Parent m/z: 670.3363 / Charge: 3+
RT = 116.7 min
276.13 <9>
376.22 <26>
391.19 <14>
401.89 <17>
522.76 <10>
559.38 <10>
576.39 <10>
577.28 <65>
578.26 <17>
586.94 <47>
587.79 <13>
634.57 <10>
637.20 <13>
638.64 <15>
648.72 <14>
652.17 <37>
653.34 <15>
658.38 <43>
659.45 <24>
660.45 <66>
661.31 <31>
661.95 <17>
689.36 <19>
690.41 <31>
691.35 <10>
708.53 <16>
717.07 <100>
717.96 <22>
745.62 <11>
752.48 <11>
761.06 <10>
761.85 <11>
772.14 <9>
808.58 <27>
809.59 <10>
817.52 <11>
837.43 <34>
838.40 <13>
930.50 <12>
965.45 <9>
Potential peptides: {"(tmt)-AQEMLQNQFIGEDTR": "99%"}
Modifications: a TMT 6/10/11-plex tag on the N-terminus; Molecular formula: C82[13C]4H138N23[15N]O29S; Error: -0.8 ppm; Source protein: Bone morphogenetic protein receptor type-2 (BMPR2, Q13873); Protein positions: 843-857; Taxon: Homo sapiens; Measured neutral mass: 2007.987 Da
Ion assignments:
276.13 <9> y2
376.22 <26> ?
391.19 <14> y3
401.89 <17> ?
522.76 <10> b7++
559.38 <10> ?
576.39 <10> ?
577.28 <65> y5
578.26 <17> y5 iso1
586.94 <47> b8++
587.79 <13> ?
634.57 <10> ?
637.20 <13> ?
638.64 <15> ?
648.72 <14> ?
652.17 <37> ?
653.34 <15> ?
658.38 <43> ?
659.45 <24> ?
660.45 <66> b9++
661.31 <31> ?
661.95 <17> ?
689.36 <19> b4
690.41 <31> y6
691.35 <10> y6 iso1
708.53 <16> ?
717.07 <100> b10++
717.96 <22> ?
745.62 <11> b11++
752.48 <11> ?
761.06 <10> ?
761.85 <11> ?
772.14 <9> ?
808.58 <27> ?
809.59 <10> ?
817.52 <11> ?
837.43 <34> y7
838.40 <13> y7 iso1
930.50 <12> b6
965.45 <9> y8

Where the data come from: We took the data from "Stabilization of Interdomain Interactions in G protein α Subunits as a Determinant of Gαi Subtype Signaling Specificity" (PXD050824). Sample species: Homo sapiens. The protease used was trypsin. Acquired on Orbitrap Fusion with CID. Fragments were measured at unit resolution, so match them within 0.5 m/z.